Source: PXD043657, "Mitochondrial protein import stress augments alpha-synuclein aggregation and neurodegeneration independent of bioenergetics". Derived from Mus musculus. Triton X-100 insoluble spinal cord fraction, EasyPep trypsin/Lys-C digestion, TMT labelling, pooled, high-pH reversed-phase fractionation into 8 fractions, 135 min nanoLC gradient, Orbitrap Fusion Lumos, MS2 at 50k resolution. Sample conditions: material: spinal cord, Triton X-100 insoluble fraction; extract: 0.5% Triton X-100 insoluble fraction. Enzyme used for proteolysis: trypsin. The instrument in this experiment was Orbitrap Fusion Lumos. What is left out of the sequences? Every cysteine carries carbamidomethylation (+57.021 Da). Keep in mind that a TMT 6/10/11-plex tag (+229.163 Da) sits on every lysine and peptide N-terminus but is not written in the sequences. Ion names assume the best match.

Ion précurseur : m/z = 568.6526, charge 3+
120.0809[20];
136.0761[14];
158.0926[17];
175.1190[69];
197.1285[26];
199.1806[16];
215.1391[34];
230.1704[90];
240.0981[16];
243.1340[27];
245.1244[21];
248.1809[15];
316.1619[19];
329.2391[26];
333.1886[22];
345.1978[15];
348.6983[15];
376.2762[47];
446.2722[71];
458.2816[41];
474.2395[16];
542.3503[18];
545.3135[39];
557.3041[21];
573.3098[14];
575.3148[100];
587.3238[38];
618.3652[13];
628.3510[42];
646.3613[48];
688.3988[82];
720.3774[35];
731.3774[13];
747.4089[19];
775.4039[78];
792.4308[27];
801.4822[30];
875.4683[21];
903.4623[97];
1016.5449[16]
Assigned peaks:
- 158.0926: y1-NH3
- 175.1190: y1
- 215.1391: internal IE-CO
- 230.1704: tag ion
- 243.1340: internal IE
- 245.1244: y2-NH3
- 316.1619: y3-NH3
- 329.2391: b1
- 333.1886: y3
- 446.2722: y4
- 458.2816: b2
- 545.3135: b3
- 557.3041: y5-H2O
- 575.3148: y5
- 618.3652: a4
- 628.3510: b4-H2O
- 646.3613: b4
- 688.3988: y6
- 747.4089: a5
- 775.4039: b5
- 801.4822: y7
- 875.4683: a6
- 903.4623: b6
- 1016.5449: b7
Proposed peptide: VESTEQLIEIASR (very strong)
Calculated mass: 1702.9304 Da | Precursor mass error: +3.3 ppm | Bonds covered: 11 of 12